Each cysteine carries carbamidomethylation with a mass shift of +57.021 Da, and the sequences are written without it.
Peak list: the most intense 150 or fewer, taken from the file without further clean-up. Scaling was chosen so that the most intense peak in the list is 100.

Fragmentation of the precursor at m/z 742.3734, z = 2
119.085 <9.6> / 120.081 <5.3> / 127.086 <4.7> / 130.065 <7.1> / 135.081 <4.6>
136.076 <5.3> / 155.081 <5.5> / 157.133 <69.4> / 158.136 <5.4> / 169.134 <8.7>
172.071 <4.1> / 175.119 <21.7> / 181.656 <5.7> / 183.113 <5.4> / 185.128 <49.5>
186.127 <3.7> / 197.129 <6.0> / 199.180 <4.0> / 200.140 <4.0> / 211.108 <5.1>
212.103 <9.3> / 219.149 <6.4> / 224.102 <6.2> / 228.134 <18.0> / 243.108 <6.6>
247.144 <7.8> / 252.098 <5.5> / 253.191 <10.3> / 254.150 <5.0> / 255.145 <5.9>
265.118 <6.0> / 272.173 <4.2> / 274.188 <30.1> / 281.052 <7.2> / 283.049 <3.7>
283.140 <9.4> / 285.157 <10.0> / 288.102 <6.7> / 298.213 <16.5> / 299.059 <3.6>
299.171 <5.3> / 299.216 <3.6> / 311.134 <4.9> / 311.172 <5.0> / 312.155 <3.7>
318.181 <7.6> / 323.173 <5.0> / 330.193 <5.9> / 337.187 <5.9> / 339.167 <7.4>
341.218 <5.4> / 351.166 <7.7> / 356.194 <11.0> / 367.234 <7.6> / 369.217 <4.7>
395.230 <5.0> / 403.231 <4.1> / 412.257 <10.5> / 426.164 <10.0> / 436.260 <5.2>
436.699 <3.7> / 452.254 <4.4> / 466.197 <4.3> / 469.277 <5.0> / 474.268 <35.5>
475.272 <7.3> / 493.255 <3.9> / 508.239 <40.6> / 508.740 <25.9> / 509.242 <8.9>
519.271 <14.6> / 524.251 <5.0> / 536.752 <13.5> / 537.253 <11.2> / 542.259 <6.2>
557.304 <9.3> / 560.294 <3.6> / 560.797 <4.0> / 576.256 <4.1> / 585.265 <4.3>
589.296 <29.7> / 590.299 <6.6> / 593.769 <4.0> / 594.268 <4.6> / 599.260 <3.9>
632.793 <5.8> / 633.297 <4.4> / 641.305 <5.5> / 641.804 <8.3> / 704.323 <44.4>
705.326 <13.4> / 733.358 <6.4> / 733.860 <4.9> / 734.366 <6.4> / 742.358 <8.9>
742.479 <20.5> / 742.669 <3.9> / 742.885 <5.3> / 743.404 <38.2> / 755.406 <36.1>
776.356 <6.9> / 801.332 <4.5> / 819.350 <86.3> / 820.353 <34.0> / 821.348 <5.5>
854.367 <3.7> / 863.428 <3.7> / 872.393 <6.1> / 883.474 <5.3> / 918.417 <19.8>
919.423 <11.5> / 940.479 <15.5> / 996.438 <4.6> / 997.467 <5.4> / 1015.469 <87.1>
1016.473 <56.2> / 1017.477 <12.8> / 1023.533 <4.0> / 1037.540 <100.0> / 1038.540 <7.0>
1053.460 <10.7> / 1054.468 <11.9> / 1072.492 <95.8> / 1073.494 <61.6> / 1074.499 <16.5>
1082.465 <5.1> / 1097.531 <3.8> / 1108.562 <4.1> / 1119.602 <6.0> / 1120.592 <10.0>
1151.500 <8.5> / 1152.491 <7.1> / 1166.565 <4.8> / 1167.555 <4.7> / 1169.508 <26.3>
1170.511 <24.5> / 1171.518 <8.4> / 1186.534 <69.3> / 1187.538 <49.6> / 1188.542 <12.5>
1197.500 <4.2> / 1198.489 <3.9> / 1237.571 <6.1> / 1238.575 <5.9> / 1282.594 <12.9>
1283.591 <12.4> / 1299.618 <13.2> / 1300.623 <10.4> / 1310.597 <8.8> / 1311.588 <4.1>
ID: ALLNGPVDDDAEVR
Chance of being right: 0.99
Molecular formula: C62H102N18O24 | Intensity explained: 64% | Bonds covered: 12 of 13 | From protein: Nonaprenyl diphosphate synthase (grcC1, O06428) | Position in protein: 268-281
What each peak is:
| m/z | ion |
|---|---|
| 175.119 | y1 |
| 274.188 | y2 |
| 403.231 | y3 |
| 474.268 | y4 |
| 589.296 | y5 |
| 704.323 | y6 |
| 819.350 | y7 |
| 918.417 | y8 |
| 1015.469 | y9 |
| 508.239 | y9(2+) |
| 1072.492 | y10 |
| 536.752 | y10(2+) |
| 1186.534 | y11 |
| 593.769 | y11(2+) |
| 1299.618 | y12 |
| 185.128 | b2 |
| 298.213 | b3 |
| 412.257 | b4 |
| 469.277 | b5 |
| 801.332 | y7-H2O |
| 997.467 | y9-H2O |
| 1169.508 | y11-NH3 |
| 1282.594 | y12-NH3 |
| 641.305 | y12-H2O(2+) |
| 641.804 | y12-NH3(2+) |
| 395.230 | b4-NH3 |
| 452.254 | b5-NH3 |
| 157.133 | a2 |
| 127.086 | int(GP-CO) |
| 155.081 | int(GP) |
| 169.134 | int(PV-CO) |
| 172.071 | int(NG) |
| 197.129 | int(PV) |
| 200.140 | int(LN-CO) |
| 228.134 | int(LN) |
| 254.150 | int(GPV) |
| 285.157 | int(LNG) |
| 312.155 | int(PVD) |
| 341.218 | int(LLN) |
| 158.136 | a2 13C |
| 299.216 | b3 13C |
| 475.272 | y4 13C |
| 508.740 | y9(2+) 13C |
| 509.242 | y9(2+) 13C2 |
| 537.253 | y10(2+) 13C |
| 590.299 | y5 13C |
| 594.268 | y11(2+) 13C |
| 705.326 | y6 13C |
| 820.353 | y7 13C |
| 919.423 | y8 13C |
| 1016.473 | y9 13C |
| 1017.477 | y9 13C2 |
| 1073.494 | y10 13C |
| 1074.499 | y10 13C2 |
| 1170.511 | y11-NH3 13C |
| 1171.518 | y11-NH3 13C2 |
| 1187.538 | y11 13C |
| 1188.542 | y11 13C2 |
| 1283.591 | y12-NH3 13C |
| 1300.623 | y12 13C |
Probably mixed in: QAQDVSWGM[Oxidation]TAPGGAPTPVADR, 3+, precursor 743.35. Ions: b5 542.259, y5 557.304, y7 755.406, b8 872.393, y11 1037.540

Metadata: The sample is from Mycobacterium tuberculosis H37Rv. The digesting enzyme was trypsin. The instrument used was Orbitrap Eclipse.